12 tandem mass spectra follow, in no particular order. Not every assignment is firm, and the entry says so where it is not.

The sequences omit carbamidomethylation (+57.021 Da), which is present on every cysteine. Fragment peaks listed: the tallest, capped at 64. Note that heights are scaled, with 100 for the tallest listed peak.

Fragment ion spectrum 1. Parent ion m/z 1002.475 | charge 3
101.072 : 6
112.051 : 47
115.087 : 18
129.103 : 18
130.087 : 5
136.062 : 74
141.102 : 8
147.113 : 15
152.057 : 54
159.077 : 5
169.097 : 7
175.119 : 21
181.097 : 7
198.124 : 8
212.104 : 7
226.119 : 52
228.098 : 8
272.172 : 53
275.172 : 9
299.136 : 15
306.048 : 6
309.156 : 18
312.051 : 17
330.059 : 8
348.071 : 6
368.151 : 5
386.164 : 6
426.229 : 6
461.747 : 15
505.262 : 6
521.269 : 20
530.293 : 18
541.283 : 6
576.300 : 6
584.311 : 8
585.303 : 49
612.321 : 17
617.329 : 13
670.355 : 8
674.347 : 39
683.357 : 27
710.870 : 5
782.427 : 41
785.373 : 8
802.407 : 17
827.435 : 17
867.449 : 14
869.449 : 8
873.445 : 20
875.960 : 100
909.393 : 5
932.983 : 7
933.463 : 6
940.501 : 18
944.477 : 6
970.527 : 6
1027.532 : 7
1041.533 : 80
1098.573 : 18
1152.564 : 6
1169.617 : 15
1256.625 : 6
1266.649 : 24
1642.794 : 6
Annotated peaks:
* 147.113 = y1 +K
* 275.172 = y3 +GA
* 530.293 = y6 +GPT
* 617.329 = y7 +S
* 674.347 = y8 +G
* 802.407 = y9 +Q
* 873.445 = y10 +A
* 944.477 = y11 +A
* 1041.533 = y12 +P
* 521.269 = y12 2+
* 585.303 = y13 2+ +Q
* 1266.649 = y14 +P
* 541.283 = b5
* 612.321 = b6 +A
* 683.357 = b7 +A
* 782.427 = b8 +V
* 869.449 = b9 +S
* 940.501 = b10 +A
* 1027.532 = b11 +S
* 1098.573 = b12 +A
* 1256.625 = b14 +SA
* 129.103 = y1-H2O
* 130.087 = y1-NH3
* 785.373 = y9-NH3
* 1152.564 = y13-NH3
* 576.300 = y13-H2O 2+
* 710.870 = y16-H3PO4 2+
* 426.229 = b9-H2O 2+
* 461.747 = b10-H2O 2+
* 505.262 = b11-H2O 2+
* 141.102 = internal PA-CO
* 159.077 = internal SA
* 169.097 = internal PA
* 198.124 = internal PQ-CO
* 226.119 = internal PQ
* 299.136 = internal GSGP
* 101.072 = immonium Q
Suggested sequence: RGQQAAAVSASASASGSAT[+79.9663]PQPAAQGSGPTGAK, toss-up, 55%; RGQQAAAVSASASASGS[+79.9663]ATPQPAAQGSGPTGAK, long shot, 20%; RGQQAAAVSASASAS[+79.9663]GSATPQPAAQGSGPTGAK, long shot, 15%; RGQQAAAVSASAS[+79.9663]ASGSATPQPAAQGSGPTGAK, long shot, 5%

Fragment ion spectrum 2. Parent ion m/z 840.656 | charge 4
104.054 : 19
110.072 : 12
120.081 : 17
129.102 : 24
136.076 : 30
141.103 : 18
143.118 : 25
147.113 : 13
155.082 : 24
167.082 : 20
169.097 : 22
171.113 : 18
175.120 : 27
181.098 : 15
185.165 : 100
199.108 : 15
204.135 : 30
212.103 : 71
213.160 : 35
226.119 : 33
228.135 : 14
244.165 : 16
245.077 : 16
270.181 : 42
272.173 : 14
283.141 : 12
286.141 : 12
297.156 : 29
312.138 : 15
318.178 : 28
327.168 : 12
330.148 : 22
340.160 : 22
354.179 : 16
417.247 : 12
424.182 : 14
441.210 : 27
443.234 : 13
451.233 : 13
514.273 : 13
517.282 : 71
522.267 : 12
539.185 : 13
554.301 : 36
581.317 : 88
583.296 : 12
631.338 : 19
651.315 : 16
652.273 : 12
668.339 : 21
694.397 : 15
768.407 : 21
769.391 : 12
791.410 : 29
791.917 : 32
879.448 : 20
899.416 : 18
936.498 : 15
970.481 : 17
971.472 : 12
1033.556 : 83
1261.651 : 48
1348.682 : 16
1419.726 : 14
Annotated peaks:
* 175.120 = y1 +R
* 581.317 = y5
* 694.397 = y6 +L
* 936.498 = y9 +GGQ
* 1033.556 = y10 +P
* 517.282 = y10 2+
* 1261.651 = y12 +PM
* 631.338 = y12 2+
* 1348.682 = y13 +S
* 1419.726 = y14 +A
* 539.185 = b5
* 652.273 = b6 +I
* 327.168 = b4-H3PO4
* 441.210 = b5-H3PO4
* 554.301 = b6-H3PO4
* 668.339 = b7-H3PO4
* 879.448 = b9-H3PO4
* 212.103 = internal GPG
* 226.119 = internal PAG
* 283.141 = internal NPA
* 297.156 = internal PGAA
* 312.138 = internal PTM-H2O
* 330.148 = internal PTM
* 340.160 = internal NPAG
* 443.234 = internal PTMI
* 451.233 = internal PAGPGA
* 514.273 = internal PTMIA
* 104.054 = immonium M
* 110.072 = immonium H
Suggested sequence: S[+79.9663]GSLNINPNPAGPGAAPTMIASPMPGGQLPATHR, toss-up, 50%; SGS[+79.9663]LNINPNPAGPGAAPTMIASPMPGGQLPATHR, toss-up, 40%

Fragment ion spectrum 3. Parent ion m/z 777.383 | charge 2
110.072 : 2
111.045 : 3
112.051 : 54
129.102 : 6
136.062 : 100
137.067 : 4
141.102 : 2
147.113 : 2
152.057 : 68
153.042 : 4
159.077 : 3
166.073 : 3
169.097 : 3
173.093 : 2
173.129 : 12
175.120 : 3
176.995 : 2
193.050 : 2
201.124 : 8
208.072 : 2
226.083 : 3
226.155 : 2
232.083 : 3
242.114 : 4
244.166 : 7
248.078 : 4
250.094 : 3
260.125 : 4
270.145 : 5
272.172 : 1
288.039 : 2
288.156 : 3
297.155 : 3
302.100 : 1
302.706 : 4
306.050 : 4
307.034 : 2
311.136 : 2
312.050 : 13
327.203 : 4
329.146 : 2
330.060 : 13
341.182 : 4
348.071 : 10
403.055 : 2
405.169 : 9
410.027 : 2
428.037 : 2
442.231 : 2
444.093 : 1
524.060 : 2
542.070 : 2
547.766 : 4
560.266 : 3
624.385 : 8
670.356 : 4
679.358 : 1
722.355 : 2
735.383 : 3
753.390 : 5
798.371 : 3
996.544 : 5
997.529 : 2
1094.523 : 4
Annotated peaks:
* 147.113 = y1 +K
* 244.166 = y2 +P
* 798.371 = y7
* 1094.523 = y10 +PAQ
* 547.766 = y10 2+
* 201.124 = b2 +SL
* 288.156 = b3 +S
* 129.102 = y1-H2O
* 226.155 = y2-H2O
* 327.203 = y3-H3PO4
* 996.544 = y10-H3PO4
* 270.145 = b3-H2O
* 341.182 = b4-H2O
* 442.231 = b5-H2O
* 173.129 = a2
Suggested sequence: SLSATPAQSASKT[+79.9663]PK, likely, 75%; SLSATPAQS[+79.9663]ASKTPK, long shot, 5%; SLSATPAQSAS[+79.9663]KTPK, long shot, 5%

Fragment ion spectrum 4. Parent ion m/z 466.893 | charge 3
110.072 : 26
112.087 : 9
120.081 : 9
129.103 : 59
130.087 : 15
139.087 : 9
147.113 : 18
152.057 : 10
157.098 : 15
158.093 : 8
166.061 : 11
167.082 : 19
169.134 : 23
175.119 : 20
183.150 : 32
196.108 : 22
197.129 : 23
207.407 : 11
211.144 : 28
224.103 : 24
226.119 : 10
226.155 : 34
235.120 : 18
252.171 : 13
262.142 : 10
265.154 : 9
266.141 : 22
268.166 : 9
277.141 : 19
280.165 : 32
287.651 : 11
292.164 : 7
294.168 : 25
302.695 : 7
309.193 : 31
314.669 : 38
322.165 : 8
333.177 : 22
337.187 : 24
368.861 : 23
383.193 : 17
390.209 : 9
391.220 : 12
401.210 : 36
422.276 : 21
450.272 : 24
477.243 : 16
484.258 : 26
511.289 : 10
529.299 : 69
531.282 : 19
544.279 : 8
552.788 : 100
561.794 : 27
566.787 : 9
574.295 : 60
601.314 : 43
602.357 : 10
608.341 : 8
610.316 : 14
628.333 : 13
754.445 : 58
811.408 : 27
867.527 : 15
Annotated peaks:
* 175.119 = y1 +R
* 390.209 = y3 +QS
* 477.243 = y4 +S
* 574.295 = y5 +P
* 287.651 = y5 2+
* 197.129 = b2 +VP
* 158.093 = y1-NH3
* 322.165 = y6-H3PO4 2+
* 811.408 = y8-H3PO4
* 484.258 = y9-H3PO4 2+
* 552.788 = y10-H3PO4 2+
* 601.314 = y11-H3PO4 2+
* 169.134 = a2
* 391.220 = internal PHR
* 110.072 = immonium H
* 112.087 = immonium R-NH3
Suggested sequence: VPHRPAS[+79.9663]PSQSR, near certain, 99%

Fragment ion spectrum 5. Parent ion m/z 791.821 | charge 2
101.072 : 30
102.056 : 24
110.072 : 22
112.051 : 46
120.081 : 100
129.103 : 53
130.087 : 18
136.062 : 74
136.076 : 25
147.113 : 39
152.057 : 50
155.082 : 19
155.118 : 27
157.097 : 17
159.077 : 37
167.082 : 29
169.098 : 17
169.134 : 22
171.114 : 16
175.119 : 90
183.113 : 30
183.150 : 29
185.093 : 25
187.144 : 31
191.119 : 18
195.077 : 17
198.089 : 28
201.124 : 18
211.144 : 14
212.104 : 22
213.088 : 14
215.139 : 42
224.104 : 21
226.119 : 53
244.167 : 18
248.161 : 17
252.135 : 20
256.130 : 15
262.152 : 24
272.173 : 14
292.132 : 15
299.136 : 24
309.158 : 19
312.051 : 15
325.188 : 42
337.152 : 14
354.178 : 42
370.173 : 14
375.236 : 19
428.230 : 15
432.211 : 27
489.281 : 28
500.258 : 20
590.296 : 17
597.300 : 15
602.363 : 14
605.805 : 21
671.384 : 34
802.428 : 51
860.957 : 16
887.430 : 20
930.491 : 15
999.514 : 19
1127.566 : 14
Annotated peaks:
* 175.119 = y1 +R
* 375.236 = y3 +SL
* 489.281 = y4 +N
* 602.363 = y5 +L
* 159.077 = b2 +TG
* 671.384 = y6-H3PO4
* 802.428 = y7-H3PO4
* 930.491 = y8-H3PO4
* 299.136 = b4-H3PO4
* 370.173 = b5-H3PO4
* 101.072 = immonium Q
Suggested sequence: TGT[+79.9663]GASQMS[+79.9663]LNSLR, likely, 70%; TGTGAS[+79.9663]QMS[+79.9663]LNSLR, long shot, 20%; T[+79.9663]GTGASQMS[+79.9663]LNSLR, long shot, 5%

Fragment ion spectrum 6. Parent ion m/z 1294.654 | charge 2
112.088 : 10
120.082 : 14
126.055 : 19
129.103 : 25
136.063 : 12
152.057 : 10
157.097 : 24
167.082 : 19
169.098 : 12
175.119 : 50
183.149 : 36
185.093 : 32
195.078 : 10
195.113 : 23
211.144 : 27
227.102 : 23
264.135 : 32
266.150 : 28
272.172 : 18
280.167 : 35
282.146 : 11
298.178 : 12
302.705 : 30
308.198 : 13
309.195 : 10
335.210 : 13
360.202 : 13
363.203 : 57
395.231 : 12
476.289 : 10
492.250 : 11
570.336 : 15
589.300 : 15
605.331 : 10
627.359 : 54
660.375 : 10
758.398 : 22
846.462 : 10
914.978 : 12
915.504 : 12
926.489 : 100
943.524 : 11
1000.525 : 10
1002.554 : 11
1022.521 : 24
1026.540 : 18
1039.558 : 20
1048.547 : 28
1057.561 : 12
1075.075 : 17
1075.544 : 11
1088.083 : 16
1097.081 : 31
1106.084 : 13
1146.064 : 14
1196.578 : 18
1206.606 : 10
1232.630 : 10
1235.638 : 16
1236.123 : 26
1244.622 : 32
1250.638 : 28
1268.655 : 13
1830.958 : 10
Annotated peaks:
* 175.119 = y1 +R
* 360.202 = y3 +AN
* 570.336 = y5 +PI
* 627.359 = y6 +G
* 758.398 = y7 +M
* 926.489 = y9 +PA
* 1146.064 = y22 2+
* 211.144 = b2 +LP
* 298.178 = b3 +S
* 395.231 = b4 +P
* 660.375 = b7 +PPA
* 1250.638 = y13-H3PO4
* 1830.958 = y18-H3PO4
* 1048.547 = y21-H3PO4 2+
* 1097.081 = y22-H3PO4 2+
* 280.167 = b3-H2O
* 183.149 = a2
* 264.135 = internal PSP-H2O
* 266.150 = internal PPA
* 282.146 = internal PSP
* 363.203 = internal PPPA
* 589.300 = internal PPPAPE
* 605.331 = internal PPAPEI
* 112.088 = immonium R-NH3
Suggested sequence: LPSPPPAPEIQIGPTS[+79.9663]PAMGPIANR, likely, 80%; LPSPPPAPEIQIGPT[+79.9663]SPAMGPIANR, long shot, 10%

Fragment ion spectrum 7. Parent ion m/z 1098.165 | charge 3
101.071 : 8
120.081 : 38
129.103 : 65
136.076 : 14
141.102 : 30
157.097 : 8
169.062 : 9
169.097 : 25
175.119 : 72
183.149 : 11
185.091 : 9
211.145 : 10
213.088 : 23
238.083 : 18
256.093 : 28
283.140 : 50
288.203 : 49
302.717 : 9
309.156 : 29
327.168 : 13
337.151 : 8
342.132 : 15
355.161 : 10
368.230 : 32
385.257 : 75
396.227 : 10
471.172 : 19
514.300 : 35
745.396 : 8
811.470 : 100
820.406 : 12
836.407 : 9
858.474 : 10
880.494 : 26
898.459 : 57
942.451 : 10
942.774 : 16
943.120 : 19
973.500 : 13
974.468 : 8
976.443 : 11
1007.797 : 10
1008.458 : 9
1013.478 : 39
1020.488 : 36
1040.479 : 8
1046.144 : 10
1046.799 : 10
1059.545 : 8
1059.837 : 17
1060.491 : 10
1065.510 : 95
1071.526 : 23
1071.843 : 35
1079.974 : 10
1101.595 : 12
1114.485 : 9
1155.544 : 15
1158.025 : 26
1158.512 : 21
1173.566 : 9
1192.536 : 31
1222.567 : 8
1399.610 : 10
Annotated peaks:
* 175.119 = y1 +R
* 288.203 = y2 +L
* 385.257 = y3 +P
* 514.300 = y4 +E
* 811.470 = y7 +PTV
* 1046.144 = y26 3+
* 157.097 = b2 +GV
* 898.459 = b16 2+
* 1020.488 = b18 2+ +ED
* 1158.025 = b20 2+ +CD
* 368.230 = y3-NH3
* 880.494 = y8-H3PO4
* 1155.544 = y10-H3PO4
* 1399.610 = y12-H3PO4
* 976.443 = y17-H3PO4 2+
* 1192.536 = b21-H3PO4 2+
* 129.103 = a2
* 1065.510 = p-H3PO4 3+
* 183.149 = internal PL-CO
* 185.091 = internal PS
* 211.145 = internal PL
* 213.088 = internal PD
* 342.132 = internal PDE
* 471.172 = internal PDEE
* 120.081 = immonium F
Suggested sequence: GVPDEELFISRPRPSDEDCDS[+79.9663]PTVEPLR, very likely, 90%

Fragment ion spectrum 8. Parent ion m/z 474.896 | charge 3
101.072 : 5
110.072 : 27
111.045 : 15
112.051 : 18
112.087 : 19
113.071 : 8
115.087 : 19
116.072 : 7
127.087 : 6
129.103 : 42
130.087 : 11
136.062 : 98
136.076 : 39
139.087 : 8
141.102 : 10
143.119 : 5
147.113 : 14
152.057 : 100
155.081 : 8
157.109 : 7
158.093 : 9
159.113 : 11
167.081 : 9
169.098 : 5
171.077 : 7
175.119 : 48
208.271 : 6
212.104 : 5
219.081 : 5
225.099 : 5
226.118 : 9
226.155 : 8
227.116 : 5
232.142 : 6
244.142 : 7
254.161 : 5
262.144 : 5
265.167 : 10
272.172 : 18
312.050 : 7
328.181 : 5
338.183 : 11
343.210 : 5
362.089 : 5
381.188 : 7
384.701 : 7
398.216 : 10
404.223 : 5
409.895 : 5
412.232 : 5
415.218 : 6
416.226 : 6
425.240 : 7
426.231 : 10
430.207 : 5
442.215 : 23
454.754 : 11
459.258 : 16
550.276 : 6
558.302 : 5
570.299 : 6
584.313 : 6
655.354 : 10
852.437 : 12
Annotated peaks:
* 147.113 = y1 +K
* 459.258 = y4 +PQS
* 244.142 = b2 +SR
* 158.093 = b3 2+ +A
* 412.232 = b4 +P
* 129.103 = y1-H2O
* 130.087 = y1-NH3
* 227.116 = b2-NH3
* 101.072 = immonium Q
* 112.087 = immonium R-NH3
Suggested sequence: SRAPSS[+79.9663]VAQPQSK, toss-up, 55%; SRAPS[+79.9663]SVAQPQSK, long shot, 35%

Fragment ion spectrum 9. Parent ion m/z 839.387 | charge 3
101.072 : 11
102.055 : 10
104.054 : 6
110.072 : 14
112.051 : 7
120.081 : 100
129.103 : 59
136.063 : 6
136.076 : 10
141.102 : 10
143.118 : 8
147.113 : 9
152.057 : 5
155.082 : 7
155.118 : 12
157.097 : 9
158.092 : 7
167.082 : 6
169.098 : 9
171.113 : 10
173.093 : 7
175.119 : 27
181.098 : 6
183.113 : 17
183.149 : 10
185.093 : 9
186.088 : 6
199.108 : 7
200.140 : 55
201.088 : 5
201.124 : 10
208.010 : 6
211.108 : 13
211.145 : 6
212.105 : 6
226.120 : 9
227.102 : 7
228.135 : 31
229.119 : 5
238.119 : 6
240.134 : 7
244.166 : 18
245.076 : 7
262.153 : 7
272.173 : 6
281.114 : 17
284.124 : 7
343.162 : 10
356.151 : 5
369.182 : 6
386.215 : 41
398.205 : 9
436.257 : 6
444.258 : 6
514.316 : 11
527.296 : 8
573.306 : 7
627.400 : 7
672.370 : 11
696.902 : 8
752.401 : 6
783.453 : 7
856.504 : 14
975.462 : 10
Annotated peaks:
* 175.119 = y1 +R
* 386.215 = y3 +PN
* 514.316 = y4 +K
* 627.400 = y5 +L
* 856.504 = y7 +TQ
* 158.092 = y1-NH3
* 369.182 = y3-NH3
* 199.108 = b2-NH3
* 343.162 = internal LGDG
* 101.072 = immonium Q
* 104.054 = immonium M
* 120.081 = immonium F
Suggested sequence: KSFDDSNLGDGPT[+79.9663]M[+15.9949]VTQLKPNR, long shot, 25%; KSFDDS[+79.9663]NLGDGPTM[+15.9949]VTQLKPNR, long shot, 20%; KS[+79.9663]FDDSNLGDGPTM[+15.9949]VTQLKPNR, long shot, 10%

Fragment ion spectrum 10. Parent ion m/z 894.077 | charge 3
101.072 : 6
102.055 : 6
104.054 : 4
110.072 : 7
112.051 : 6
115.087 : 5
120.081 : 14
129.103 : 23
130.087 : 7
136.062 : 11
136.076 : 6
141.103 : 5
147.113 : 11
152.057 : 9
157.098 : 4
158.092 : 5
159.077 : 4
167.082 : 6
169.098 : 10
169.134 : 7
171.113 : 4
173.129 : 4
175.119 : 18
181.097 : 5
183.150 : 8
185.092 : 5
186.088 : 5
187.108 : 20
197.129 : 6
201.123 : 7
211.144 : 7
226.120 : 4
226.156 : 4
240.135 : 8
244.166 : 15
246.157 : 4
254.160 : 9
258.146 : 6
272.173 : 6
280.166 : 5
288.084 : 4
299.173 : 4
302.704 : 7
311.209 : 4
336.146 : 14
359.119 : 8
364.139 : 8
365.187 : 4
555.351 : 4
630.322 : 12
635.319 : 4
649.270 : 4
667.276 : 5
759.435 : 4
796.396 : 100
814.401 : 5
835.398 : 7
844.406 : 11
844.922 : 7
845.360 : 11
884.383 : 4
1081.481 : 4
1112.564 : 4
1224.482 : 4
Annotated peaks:
* 147.113 = y1 +K
* 244.166 = y2 +P
* 555.351 = y5 +PLT
* 226.120 = b2 +QP
* 884.383 = b8
* 129.103 = y1-H2O
* 130.087 = y1-NH3
* 226.156 = y2-H2O
* 1081.481 = y9-H2O
* 667.276 = b6-NH3
* 1224.482 = b12-H2O
* 101.072 = a1
* 102.055 = immonium E
Suggested sequence: QPQNDTAEAGDDLIIS[+79.9663]PVT[+79.9663]PLTPK, long shot, 35%; QPQNDTAEAGDDLIIS[+79.9663]PVTPLT[+79.9663]PK, long shot, 20%; QPQNDTAEAGDDLIISPVT[+79.9663]PLT[+79.9663]PK, long shot, 5%

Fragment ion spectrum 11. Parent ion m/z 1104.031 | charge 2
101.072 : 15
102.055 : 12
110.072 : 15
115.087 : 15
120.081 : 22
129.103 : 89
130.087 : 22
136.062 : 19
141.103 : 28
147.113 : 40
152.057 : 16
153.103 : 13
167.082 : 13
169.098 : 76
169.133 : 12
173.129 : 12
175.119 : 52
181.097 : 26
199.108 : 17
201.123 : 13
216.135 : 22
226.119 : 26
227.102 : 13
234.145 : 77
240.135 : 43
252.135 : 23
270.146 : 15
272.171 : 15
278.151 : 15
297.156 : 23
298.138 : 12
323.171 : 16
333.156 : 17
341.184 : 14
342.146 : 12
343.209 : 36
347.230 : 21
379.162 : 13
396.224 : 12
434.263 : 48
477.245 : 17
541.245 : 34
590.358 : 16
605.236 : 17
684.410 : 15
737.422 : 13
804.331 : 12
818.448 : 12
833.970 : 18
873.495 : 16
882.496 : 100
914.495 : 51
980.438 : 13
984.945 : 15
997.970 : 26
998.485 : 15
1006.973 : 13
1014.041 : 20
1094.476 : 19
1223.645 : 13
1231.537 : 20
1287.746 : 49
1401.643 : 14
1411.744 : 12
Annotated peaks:
* 147.113 = y1 +K
* 234.145 = y2 +S
* 347.230 = y3 +L
* 434.263 = y4 +S
* 590.358 = y6 +GV
* 737.422 = y7 +F
* 1287.746 = y12
* 914.495 = y17 2+
* 129.103 = y1-H2O
* 130.087 = y1-NH3
* 216.135 = y2-H2O
* 882.496 = y17-CH4SO 2+
* 379.162 = b4-H3PO4
* 297.156 = internal AQP
* 541.245 = internal PPM[+15.9949]AQ
* 101.072 = immonium Q
* 120.081 = immonium F
Suggested sequence: [-17.0265]-QST[+79.9663]PPM[+15.9949]AQPTRPVFGVSLSK, toss-up, 60%; [-17.0265]-QS[+79.9663]TPPM[+15.9949]AQPTRPVFGVSLSK, long shot, 30%

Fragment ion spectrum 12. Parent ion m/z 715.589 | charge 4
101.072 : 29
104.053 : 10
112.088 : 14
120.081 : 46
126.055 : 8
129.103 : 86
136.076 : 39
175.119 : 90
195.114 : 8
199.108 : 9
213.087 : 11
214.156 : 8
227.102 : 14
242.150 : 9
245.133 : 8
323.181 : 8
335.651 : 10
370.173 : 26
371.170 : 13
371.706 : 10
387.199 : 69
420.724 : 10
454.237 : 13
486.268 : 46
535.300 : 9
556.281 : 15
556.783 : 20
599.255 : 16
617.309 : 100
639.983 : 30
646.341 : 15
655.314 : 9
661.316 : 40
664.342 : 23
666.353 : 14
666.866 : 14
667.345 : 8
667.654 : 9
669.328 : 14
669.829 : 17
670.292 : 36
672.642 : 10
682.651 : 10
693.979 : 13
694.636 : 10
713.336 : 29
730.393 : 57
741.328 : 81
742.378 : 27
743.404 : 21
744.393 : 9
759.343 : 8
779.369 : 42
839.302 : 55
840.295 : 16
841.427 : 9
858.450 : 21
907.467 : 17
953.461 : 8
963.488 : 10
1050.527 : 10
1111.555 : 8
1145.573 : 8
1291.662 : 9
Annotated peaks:
* 175.119 = y1 +R
* 387.199 = y3 +PD
* 486.268 = y4 +V
* 617.309 = y5 +M
* 730.393 = y6 +I
* 858.450 = y7 +Q
* 839.302 = b9
* 370.173 = y3-NH3
* 841.427 = y7-NH3
* 420.724 = y7-H2O 2+
* 599.255 = b7-H3PO4
* 670.292 = b8-H3PO4
* 335.651 = b8-H3PO4 2+
* 741.328 = b9-H3PO4
* 371.170 = b9-H3PO4 2+
* 1145.573 = b13-H3PO4
* 195.114 = internal PP
* 213.087 = internal PD
* 214.156 = internal LQ-CO
* 242.150 = internal LQ
* 245.133 = internal IM
* 101.072 = immonium Q
* 104.053 = immonium M
* 112.088 = immonium R-NH3
Suggested sequence: DS[+79.9663]GRGGSAAPPPLKEGEDSLQIMVPDR, toss-up, 45%; DSGRGGS[+79.9663]AAPPPLKEGEDSLQIMVPDR, toss-up, 45%

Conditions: The sample was prepared from Neurospora crassa. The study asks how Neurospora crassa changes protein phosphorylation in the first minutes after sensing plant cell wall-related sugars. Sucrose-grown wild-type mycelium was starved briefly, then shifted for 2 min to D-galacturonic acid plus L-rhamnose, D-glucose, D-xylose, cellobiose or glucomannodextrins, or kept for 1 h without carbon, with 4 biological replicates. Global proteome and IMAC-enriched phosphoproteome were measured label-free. Proteolysis was carried out with trypsin. What were the spectra measured on? Q Exactive.